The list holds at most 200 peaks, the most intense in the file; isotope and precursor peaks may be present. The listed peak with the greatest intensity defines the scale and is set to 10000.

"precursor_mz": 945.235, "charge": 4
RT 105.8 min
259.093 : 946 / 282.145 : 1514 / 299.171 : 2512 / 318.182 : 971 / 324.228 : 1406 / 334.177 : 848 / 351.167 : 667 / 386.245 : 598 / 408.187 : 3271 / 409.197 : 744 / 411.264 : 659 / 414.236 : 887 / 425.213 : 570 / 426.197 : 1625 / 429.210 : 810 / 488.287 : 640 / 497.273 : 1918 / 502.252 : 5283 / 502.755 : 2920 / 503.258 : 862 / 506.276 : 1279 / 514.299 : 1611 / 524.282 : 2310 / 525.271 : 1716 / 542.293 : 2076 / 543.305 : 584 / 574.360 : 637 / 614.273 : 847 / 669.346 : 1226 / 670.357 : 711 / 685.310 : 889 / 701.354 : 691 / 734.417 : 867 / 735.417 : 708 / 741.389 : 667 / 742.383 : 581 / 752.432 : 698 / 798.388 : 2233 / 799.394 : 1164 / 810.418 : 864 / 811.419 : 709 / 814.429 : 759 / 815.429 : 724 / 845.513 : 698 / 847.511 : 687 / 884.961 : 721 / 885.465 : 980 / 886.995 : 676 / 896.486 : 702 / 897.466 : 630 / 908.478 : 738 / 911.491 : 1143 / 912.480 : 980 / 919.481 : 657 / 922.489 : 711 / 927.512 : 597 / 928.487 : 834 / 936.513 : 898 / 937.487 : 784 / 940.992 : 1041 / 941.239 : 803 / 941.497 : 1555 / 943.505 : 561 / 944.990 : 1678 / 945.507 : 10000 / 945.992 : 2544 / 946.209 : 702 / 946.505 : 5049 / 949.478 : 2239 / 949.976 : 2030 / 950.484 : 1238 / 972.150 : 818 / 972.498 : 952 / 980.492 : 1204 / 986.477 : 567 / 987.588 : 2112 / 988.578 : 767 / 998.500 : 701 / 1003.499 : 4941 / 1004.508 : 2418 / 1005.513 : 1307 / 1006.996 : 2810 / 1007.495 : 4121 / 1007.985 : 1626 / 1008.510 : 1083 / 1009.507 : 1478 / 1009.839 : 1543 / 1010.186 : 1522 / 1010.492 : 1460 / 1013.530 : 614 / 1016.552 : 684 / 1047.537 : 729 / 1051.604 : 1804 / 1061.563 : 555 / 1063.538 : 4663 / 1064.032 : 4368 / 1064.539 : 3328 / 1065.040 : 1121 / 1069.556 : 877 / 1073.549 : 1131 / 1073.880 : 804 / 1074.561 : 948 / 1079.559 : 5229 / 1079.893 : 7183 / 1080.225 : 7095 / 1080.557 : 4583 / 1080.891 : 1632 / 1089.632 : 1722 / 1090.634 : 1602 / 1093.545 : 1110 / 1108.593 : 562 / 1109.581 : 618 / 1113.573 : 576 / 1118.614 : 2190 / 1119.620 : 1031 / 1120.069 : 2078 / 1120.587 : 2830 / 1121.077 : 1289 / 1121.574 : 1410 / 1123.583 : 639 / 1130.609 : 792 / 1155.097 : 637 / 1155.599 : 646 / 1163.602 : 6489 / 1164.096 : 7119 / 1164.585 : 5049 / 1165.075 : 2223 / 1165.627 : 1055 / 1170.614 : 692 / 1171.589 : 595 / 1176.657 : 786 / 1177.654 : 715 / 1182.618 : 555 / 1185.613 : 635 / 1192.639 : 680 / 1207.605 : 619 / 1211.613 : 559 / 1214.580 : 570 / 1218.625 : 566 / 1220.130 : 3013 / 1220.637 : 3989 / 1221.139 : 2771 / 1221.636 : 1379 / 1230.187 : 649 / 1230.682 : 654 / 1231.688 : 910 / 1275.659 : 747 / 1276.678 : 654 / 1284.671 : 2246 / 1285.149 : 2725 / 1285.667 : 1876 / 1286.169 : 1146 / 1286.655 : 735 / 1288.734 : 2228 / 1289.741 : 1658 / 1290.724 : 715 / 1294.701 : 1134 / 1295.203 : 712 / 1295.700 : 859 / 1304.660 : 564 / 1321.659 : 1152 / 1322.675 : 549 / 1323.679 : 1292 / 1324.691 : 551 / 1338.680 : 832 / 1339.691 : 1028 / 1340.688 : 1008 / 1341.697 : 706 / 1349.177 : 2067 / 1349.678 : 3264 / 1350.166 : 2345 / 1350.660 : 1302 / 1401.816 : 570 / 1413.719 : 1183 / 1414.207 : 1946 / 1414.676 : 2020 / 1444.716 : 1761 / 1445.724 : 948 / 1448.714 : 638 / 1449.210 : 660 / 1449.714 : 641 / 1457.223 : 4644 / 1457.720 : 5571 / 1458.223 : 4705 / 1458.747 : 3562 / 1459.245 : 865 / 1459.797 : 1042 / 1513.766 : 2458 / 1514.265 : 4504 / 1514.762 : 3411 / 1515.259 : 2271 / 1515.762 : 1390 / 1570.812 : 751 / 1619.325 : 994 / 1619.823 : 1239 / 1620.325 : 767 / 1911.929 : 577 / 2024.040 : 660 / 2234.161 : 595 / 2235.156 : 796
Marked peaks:
259.093 internal EE
282.145 b3-NH3
299.171 b3
324.228 internal PIL
411.264 internal PILS
425.213 b5-H2O
426.197 b5-NH3
502.252 y8 2+
502.755 y8 2+ isotope
503.258 y8 2+ 2nd isotope
506.276 y4
514.299 a6
524.282 b6-H2O
525.271 b6-NH3
542.293 b6
669.346 internal PILSEE
734.417 b8-H2O
735.417 b8-H2O isotope
752.432 b8
847.511 b9-H2O
884.961 y14 2+
885.465 y14 2+ isotope
940.992 p-NH3 4+
941.239 p-NH3 4+ isotope
941.497 p-NH3 4+ 2nd isotope
949.478 y15 2+
949.976 y15 2+ isotope
950.484 y15 2+ 2nd isotope
986.477 y8-NH3
1003.499 y8
1004.508 y8 isotope
1005.513 y8 2nd isotope
1006.996 y16 2+
1007.495 y16 2+ isotope
1009.507 y25 3+
1009.839 y25 3+ isotope
1063.538 y17 2+
1064.032 y17 2+ isotope
1064.539 y17 2+ 2nd isotope
1065.040 y17 2+ 3rd isotope
1079.559 y27 3+
1079.893 y27 3+ isotope
1080.225 y27 3+ 2nd isotope
1080.557 y27 3+ 3rd isotope
1120.069 y18 2+
1155.097 y19-NH3 2+
1155.599 y19-NH3 2+ isotope
1163.602 y19 2+
1164.096 y19 2+ isotope
1192.639 b12-H2O
1211.613 y20-NH3 2+
1220.130 y20 2+
1220.637 y20 2+ isotope
1221.139 y20 2+ 2nd isotope
1221.636 y20 2+ 3rd isotope
1275.659 y21-H2O 2+
1284.671 y21 2+
1321.659 b13-H2O
1339.691 b13
1340.688 b13 isotope
1341.697 b13 2nd isotope
1349.177 y22 2+
1349.678 y22 2+ isotope
1413.719 y23 2+
1448.714 y24-NH3 2+
1449.210 y24-NH3 2+ isotope
1449.714 y24-NH3 2+ 2nd isotope
1457.223 y24 2+
1457.720 y24 2+ isotope
1458.223 y24 2+ 2nd isotope
1458.747 y12
1513.766 y25 2+
1514.265 y25 2+ isotope
1514.762 y25 2+ 2nd isotope
1515.259 y25 2+ 3rd isotope
1570.812 b28-NH3 2+
Ranking:
* QGLSGVPILSEEELSLLDEFYKLVDPERDMSLR, 0.99
Molecular formula: C167H269N41O56S; Share of listed intensity explained: 54%; Bond coverage: 17 of 32; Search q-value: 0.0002; From protein: Caprin-1 (Caprin1, Q60865); Position in protein: 168-200; Precursor neutral mass: 3776.911 Da

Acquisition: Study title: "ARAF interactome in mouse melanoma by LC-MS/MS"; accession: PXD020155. Taxonomy: Mus musculus. Sample conditions: strain: NRAS-mutated mouse melanoma cells; material: cultured melanoma cells; medium: HAM F-12 with 10% fetal bovine serum; extract: anti-ARAF immunoprecipitation, on-bead tryptic digest. The digest was prepared with trypsin. The spectra come from Q Exactive HF-X, and fragmentation was by HCD.